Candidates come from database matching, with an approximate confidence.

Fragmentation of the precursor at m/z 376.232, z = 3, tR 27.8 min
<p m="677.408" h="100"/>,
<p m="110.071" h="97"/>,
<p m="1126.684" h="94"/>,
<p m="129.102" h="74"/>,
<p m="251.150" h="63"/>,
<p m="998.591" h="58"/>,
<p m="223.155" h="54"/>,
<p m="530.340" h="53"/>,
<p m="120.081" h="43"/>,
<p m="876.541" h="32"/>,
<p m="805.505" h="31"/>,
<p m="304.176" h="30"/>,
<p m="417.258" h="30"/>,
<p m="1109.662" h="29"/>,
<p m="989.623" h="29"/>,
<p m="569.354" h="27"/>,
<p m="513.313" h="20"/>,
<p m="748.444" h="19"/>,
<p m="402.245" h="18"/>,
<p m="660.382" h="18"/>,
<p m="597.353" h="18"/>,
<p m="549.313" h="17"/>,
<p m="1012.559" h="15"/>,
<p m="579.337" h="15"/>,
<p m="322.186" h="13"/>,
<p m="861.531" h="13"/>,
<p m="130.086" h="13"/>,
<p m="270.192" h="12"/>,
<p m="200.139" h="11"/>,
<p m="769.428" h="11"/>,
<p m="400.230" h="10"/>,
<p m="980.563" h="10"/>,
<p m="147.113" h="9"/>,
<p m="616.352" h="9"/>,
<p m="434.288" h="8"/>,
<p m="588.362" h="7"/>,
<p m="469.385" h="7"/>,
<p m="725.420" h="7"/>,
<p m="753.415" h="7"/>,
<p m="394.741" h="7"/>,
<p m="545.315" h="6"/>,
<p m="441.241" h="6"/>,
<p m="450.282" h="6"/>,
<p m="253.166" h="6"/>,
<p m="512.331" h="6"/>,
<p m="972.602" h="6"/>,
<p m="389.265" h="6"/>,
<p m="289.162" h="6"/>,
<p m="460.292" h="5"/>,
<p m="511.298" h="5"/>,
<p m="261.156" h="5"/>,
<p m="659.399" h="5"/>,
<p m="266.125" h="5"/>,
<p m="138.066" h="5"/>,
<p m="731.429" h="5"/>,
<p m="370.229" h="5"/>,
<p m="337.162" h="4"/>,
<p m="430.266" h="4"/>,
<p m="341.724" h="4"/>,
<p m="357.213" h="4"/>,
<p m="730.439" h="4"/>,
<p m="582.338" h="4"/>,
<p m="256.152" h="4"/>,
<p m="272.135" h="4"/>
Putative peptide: HLAKFLRNK (very strong, 99%)
Molecular formula: C52H87N17O11
Calculated mass: 1125.6771 Da
Intensity explained: 73%
Bond coverage: 8 of 8
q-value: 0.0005
Source protein: Polycomb group RING finger protein 2 (PCGF2, P35227)
Position in protein: 176-184
Species: Homo sapiens
Stretches of unproven order: none
Matched peaks:
110.071,Imm-H
120.081,Imm-F
129.102,y1-18
130.086,y1-17
147.113,y1
200.139,internal AK
223.155,a2
251.150,b2
261.156,y2
304.176,b3-18
322.186,b3
370.229,prec-18^3
394.741,y6-17^2
400.230,y3-17
417.258,y3
450.282,b4
460.292,internal LAKF
512.331,y4-18
513.313,y4-17
530.340,y4
569.354,a5
579.337,b5-18
597.353,b5
660.382,y5-17
677.408,y5
805.505,y6
876.541,y7
972.602,y8-17
989.623,y8
1126.684,prec
Probable second peptide in the scan: RLFQAHQVK (3+, m/z 376.22): b2 270.192, y4 511.298, b4 545.315, y5 582.338, b5 616.352, b6 753.415

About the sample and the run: Organism: Homo sapiens. Digestion protocol: none (no protease). Instrument: Orbitrap Fusion Lumos.